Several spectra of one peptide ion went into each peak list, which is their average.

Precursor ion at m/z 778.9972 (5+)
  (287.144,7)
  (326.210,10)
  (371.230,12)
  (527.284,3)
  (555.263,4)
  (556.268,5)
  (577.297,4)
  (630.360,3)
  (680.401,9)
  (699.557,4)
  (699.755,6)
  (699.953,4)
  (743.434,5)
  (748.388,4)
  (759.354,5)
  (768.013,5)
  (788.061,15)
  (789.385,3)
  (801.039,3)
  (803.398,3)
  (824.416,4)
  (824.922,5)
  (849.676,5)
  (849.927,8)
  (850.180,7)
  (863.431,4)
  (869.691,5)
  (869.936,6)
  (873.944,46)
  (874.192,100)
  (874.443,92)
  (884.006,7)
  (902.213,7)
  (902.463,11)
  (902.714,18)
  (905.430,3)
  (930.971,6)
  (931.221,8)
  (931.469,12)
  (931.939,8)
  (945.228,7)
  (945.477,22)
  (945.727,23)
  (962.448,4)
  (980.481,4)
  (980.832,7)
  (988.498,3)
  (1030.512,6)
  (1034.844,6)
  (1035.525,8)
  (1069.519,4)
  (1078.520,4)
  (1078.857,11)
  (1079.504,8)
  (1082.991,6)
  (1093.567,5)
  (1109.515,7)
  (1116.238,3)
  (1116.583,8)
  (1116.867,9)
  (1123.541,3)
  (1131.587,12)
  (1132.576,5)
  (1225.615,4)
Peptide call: LGDLPTSGQIRLYDGRTGEQFERPVTVGYMYMLK (confidence 60%)
Ions assigned:
  (287.144,7) n/a
  (326.210,10) n/a
  (371.230,12) n/a
  (527.284,3) n/a
  (555.263,4) n/a
  (556.268,5) n/a
  (577.297,4) n/a
  (630.360,3) n/a
  (680.401,9) n/a
  (699.557,4) n/a
  (699.755,6) n/a
  (699.953,4) n/a
  (743.434,5) n/a
  (748.388,4) n/a
  (759.354,5) n/a
  (768.013,5) n/a
  (788.061,15) y20+++
  (789.385,3) n/a
  (801.039,3) n/a
  (803.398,3) n/a
  (824.416,4) n/a
  (824.922,5) n/a
  (849.676,5) n/a
  (849.927,8) n/a
  (850.180,7) n/a
  (863.431,4) b16-NH3++
  (869.691,5) n/a
  (869.936,6) n/a
  (873.944,46) n/a
  (874.192,100) n/a
  (874.443,92) n/a
  (884.006,7) n/a
  (902.213,7) n/a
  (902.463,11) n/a
  (902.714,18) n/a
  (905.430,3) y7
  (930.971,6) n/a
  (931.221,8) n/a
  (931.469,12) y15++
  (931.939,8) n/a
  (945.228,7) n/a
  (945.477,22) n/a
  (945.727,23) n/a
  (962.448,4) n/a
  (980.481,4) n/a
  (980.832,7) n/a
  (988.498,3) n/a
  (1030.512,6) n/a
  (1034.844,6) n/a
  (1035.525,8) n/a
  (1069.519,4) b29+++
  (1078.520,4) n/a
  (1078.857,11) n/a
  (1079.504,8) n/a
  (1082.991,6) n/a
  (1093.567,5) n/a
  (1109.515,7) n/a
  (1116.238,3) n/a
  (1116.583,8) n/a
  (1116.867,9) n/a
  (1123.541,3) n/a
  (1131.587,12) n/a
  (1132.576,5) y29+++
  (1225.615,4) n/a

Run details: Organism: Escherichia coli. Precursor fragmentation: HCD.